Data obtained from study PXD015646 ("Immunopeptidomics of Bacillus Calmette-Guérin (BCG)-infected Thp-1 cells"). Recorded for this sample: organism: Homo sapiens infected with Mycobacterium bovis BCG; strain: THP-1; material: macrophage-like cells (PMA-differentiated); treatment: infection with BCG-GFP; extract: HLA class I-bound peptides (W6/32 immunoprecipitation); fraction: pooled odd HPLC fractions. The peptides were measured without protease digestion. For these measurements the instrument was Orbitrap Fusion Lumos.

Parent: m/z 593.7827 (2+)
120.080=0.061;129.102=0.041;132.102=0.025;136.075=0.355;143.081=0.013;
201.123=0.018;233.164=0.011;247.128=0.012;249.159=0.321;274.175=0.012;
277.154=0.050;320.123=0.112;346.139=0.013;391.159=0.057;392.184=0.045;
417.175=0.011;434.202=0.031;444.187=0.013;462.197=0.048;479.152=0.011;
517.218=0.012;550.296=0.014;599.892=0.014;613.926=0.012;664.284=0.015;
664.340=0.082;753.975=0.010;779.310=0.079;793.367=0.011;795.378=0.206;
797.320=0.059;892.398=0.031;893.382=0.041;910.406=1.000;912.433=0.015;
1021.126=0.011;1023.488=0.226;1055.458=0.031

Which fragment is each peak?
* 132.10 = y1 +L
* 247.13 = y2 +D
* 550.30 = y4 +RF
* 664.34 = y5 +N
* 795.38 = y6 +M
* 910.41 = y7 +D
* 1023.49 = y8 +L
* 277.15 = b2 +YL
* 392.18 = b3 +D
* 793.37 = b6 +MNR
* 1055.46 = b8 +FD
* 892.40 = y7-18
* 893.38 = y7-17
* 249.16 = a2
* 517.22 = int DMNR
* 120.08 = imm(F)
* 136.08 = imm(Y)

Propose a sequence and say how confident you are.
YLDMNRFDL [99%]

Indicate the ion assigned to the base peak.
m/z 910.406 = y7; the last 7 residues (DMNRFDL), charge 1+.

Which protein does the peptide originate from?
Vacuolar protein sorting-associated protein 18 homolog (VPS18, Q9P253, Homo sapiens), residues 402 to 410.

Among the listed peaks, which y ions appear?
y1, y2, y4, y5, y6, y7 and y8.